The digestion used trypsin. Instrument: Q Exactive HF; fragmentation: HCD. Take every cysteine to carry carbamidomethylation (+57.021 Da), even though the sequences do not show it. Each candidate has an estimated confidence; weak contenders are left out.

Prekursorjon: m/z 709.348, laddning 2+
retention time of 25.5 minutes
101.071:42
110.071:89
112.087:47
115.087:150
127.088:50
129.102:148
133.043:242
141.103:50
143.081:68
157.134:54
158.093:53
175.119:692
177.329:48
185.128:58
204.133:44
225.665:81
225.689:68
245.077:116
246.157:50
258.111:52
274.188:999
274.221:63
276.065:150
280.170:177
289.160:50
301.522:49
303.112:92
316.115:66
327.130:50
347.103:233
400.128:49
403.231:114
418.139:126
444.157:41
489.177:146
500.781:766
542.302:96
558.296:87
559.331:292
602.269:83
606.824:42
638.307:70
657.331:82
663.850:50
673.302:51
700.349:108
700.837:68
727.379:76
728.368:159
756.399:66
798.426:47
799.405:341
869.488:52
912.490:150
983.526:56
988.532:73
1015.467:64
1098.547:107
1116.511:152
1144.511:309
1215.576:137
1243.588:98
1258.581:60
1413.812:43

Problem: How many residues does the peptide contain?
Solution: Its length is 13 residues.

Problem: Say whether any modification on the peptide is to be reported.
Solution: No.

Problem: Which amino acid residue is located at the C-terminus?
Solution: R = arginine.

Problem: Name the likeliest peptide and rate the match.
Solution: AACDALAADREVR (prob. 99%)

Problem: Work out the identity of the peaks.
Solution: 175.119 is y1, 274.188 is y2, 403.231 is y3, 559.331 is y4, 500.781 is y9 2+, 558.296 is y10 2+, 638.307 is y11 2+, 143.081 is b2, 303.112 is b3, 418.139 is b4, 489.177 is b5, 602.269 is b6, 673.302 is b7, 1015.467 is b10, 1144.511 is b11, 1243.588 is b12, 158.093 is y1-NH3, 542.302 is y4-NH3, 657.331 is y5-NH3, 727.379 is y6-H2O, 728.368 is y6-NH3, 798.426 is y7-H2O, 799.405 is y7-NH3, 912.490 is y8-NH3, 983.526 is y9-NH3, 1098.547 is y10-NH3, 1258.581 is y11-NH3, 400.128 is b4-H2O, 115.087 is a2, 1116.511 is a11, 1215.576 is a12, 700.349 is p-H2O 2+, 700.837 is p-NH3 2+, 157.134 is AL-CO internal, 185.128 is AL internal, 258.111 is AAD internal, 276.065 is CD internal, 347.103 is ACD internal, 112.087 is imm R-NH3, 133.043 is imm C(cam)

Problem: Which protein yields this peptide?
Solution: Enoyl-CoA hydratase-related protein (OGH68_23095, A0ABY6IAN0), residues 46 to 58.

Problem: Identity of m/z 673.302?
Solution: The peak at m/z 673.302 is the ion b7, which here means the first 7 residues (AACDALA), charge 1+.